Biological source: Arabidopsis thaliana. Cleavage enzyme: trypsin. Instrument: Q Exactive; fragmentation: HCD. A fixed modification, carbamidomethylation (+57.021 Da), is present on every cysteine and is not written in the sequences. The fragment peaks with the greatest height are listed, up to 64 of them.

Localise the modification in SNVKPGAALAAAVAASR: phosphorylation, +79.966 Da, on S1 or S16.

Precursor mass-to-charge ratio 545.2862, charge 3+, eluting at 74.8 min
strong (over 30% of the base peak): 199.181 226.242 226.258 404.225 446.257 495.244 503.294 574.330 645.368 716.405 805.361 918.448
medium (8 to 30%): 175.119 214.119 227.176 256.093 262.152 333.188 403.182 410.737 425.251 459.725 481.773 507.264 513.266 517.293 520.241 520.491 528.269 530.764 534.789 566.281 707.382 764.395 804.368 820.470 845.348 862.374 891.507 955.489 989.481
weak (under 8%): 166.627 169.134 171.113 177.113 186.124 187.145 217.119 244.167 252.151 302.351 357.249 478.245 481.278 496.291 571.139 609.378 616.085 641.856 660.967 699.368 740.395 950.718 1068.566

Putting the modification on S1 matches y5 at 503.294, y6 at 574.330 and y7 at 645.368; putting it on S16 does not. The location is S1: S(+79.97)NVKPGAALAAAVAASR.

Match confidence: 99%
Matched peaks:
- y6, 574.330
- y5, 503.294
- y7, 645.368
- b8, 805.361
- y4, 404.225
- b10^2, 495.244
- y8, 716.405
- b10-H3PO4^2, 446.257
- b9, 918.448
- b8-H3PO4, 707.382
- b9^2, 459.725
- y3, 333.188
- b11^2, 530.764
- b12^2, 566.281
- b9-H3PO4^2, 410.737
- b11-H3PO4^2, 481.773
- y1, 175.119
- b10-H3PO4, 891.507
- b9-H3PO4, 820.470
- b10, 989.481
- int(NV), 214.119
- b12-H3PO4^2, 517.293
- y2, 262.152
- b8^2, 403.182
- y5^2, 252.151
- int(AV), 171.113
- int(PGAALA), 481.278
- int(NV-CO), 186.124